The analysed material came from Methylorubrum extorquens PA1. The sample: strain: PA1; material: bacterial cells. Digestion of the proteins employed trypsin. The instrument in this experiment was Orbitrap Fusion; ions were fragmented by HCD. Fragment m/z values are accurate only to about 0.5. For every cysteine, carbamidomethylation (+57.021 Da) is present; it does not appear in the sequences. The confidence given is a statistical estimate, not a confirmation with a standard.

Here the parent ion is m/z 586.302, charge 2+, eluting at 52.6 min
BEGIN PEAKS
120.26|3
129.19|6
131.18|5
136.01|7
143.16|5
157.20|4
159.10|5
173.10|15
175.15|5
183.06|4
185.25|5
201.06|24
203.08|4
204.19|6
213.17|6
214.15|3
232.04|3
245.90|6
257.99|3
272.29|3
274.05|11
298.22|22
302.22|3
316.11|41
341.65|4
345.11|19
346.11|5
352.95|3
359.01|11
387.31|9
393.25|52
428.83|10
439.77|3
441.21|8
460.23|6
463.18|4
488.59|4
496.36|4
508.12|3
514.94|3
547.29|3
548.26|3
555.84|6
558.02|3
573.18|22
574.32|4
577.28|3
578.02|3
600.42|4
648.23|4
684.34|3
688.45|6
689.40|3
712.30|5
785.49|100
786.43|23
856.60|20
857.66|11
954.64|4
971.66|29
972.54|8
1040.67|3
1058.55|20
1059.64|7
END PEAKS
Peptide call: ISDAPDLDLGR [high, 99%]
Monoisotopic mass: 1170.5881 Da
Bond coverage: 9 of 10
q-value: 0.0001
Precursor neutral mass: 1170.589 Da
Residues the ladder does not order: D8-L9
Annotated peaks:
157.20	y1-H2O
173.10	a2
175.15	y1
183.06	b2-H2O
201.06	b2
232.04	y2
298.22	b3-H2O
316.11	b3
345.11	y3 or y6²⁺
387.31	b4
393.25	y7²⁺
428.83	y8²⁺
460.23	y4
573.18	y5
574.32	y5 13C
688.45	y6
689.40	y6 13C
712.30	b7
785.49	y7
786.43	y7 13C
856.60	y8
857.66	y8 13C
971.66	y9
972.54	y9 13C
1040.67	y10-H2O
1058.55	y10
1059.64	y10 13C